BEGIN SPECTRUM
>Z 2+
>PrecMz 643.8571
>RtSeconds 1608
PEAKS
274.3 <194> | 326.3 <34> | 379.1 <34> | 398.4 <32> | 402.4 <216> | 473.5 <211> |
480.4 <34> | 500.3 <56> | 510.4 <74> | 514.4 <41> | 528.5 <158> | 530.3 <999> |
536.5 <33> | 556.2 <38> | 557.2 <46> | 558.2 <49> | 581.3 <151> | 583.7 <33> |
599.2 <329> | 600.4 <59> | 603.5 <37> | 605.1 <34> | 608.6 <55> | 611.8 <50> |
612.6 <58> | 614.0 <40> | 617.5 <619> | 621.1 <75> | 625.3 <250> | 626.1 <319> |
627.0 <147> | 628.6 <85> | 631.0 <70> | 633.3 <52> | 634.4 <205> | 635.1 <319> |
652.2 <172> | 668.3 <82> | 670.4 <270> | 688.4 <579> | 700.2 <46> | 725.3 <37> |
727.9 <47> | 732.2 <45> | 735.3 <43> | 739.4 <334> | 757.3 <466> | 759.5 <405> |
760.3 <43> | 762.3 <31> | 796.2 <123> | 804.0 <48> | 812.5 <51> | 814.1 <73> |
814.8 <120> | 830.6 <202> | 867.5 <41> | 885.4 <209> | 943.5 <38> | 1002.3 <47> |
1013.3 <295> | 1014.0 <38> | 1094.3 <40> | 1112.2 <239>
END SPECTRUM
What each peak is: 274.3: y(2) | 402.4: y(3) | 473.5: y(4) | 530.3: y(5) | 617.5: y(6) | 688.4: y(7) | 759.5: y(8) | 830.6: y(9) | 943.5: y(10) | 528.5: b(5) | 599.2: b(6) | 670.4: b(7) | 757.3: b(8) | 885.4: b(10) | 1013.3: b(11) | 812.5: y(9)-H2O | 326.3: b(3)-H2O | 510.4: b(5)-H2O | 581.3: b(6)-H2O | 652.2: b(7)-H2O | 739.4: b(8)-H2O | 867.5: b(10)-H2O | 500.3: a(5) | 635.1: prec-H2O++ | 760.3: y(8) 13C
Shortlist:
  LTELAAASGAQVR 99%
Modifications: none
Calculated monoisotopic mass: 1285.6990 Da
Error: +0.5 ppm
Bond coverage: 9 of 12
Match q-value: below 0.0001
Stretches of unproven order: L1-E3, V12-R13

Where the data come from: Source organism: Verticillium longisporum. Supernatant proteins precipitated with TCA/acetone, separated by 12% SDS-PAGE, lanes cut into ten slices, in-gel trypsin digestion; C18 PepMap nano-LC with LTQ Velos Pro MS/MS; Proteome Discoverer Sequest/Mascot search, spectral counting. Recorded for this sample: strain: Vl43; material: culture supernatant (exoproteome); medium: simulated xylem medium; time: 4 days in test medium after 4 days pre-culture. Digest: trypsin. Which instrument and fragmentation? LTQ Orbitrap Velos and CID. MS2 resolution: low (0.5 m/z tolerance).